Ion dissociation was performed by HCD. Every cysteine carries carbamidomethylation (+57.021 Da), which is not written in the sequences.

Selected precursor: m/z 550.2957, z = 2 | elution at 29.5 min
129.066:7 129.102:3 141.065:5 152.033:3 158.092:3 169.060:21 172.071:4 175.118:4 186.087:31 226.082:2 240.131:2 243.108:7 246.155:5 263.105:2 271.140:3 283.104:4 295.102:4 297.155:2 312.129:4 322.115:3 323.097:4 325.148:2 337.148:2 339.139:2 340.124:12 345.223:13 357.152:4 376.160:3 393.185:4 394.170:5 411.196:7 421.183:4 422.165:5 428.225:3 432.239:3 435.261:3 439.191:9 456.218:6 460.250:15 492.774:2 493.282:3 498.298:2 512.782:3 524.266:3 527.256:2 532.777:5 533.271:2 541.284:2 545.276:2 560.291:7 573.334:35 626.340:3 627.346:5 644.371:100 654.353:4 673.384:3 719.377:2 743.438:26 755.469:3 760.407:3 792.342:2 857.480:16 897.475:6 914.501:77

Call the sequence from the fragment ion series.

The neutral mass of the precursor (m/z 550.2957, 2+) is 1098.577 Da.

y ladder, starting at 19.018 for water plus a proton, read from the C-terminus:
y1 175.118: +156.100 = R
y2 246.155: +71.037 = A
y3 345.223: +99.068 = V
y4 460.250: +115.027 = D
y5 573.334: +113.084 = L/I
y6 644.371: +71.037 = A
y7 743.438: +99.067 = V
y8 857.480: +114.042 = N
y9 914.501: +57.021 = G
Step from the last y ion to MH+: 185.08 = perhaps A + N, or G + Q (order unknown)

For the b series, read from the N-terminus and start from a proton (1.007):
b2 186.087: +185.080 = perhaps A + N, or G + Q (order unknown)
b3 243.108: +57.021 = G
b4 357.152: +114.044 = N
b5 456.218: +99.066 = V
b6 527.256: +71.038 = A

These steps get as far as {185.080}GNVALDVAR, leaving the gaps open. L = Leu or Ile.

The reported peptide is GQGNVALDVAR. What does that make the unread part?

Gap 185.080 -> GQ (185.080)
Its calculated mass is 1098.578 Da, and the precursor gives 1098.577.

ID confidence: 99%
Explained peaks: {"a(2)": 158.09, "b(2)-NH3": 169.06, "internal GN": 172.07, "y(1)": 175.12, "b(2)": 186.09, "b(3)-NH3": 226.08, "b(3)": 243.11, "y(2)": 246.16, "internal GNV": 271.14, "b(4)-H2O": 339.14, "b(4)-NH3": 340.12, "y(3)": 345.22, "b(4)": 357.15, "a(5)": 428.23, "b(5)-NH3": 439.19, "b(5)": 456.22, "y(4)": 460.25, "y(10)-H2O++": 512.78, "b(6)": 527.26, "p-H2O++": 541.28, "y(5)": 573.33, "y(6)-NH3": 627.35, "y(6)": 644.37, "y(7)": 743.44, "y(8)": 857.48, "y(9)-NH3": 897.48, "y(9)": 914.50}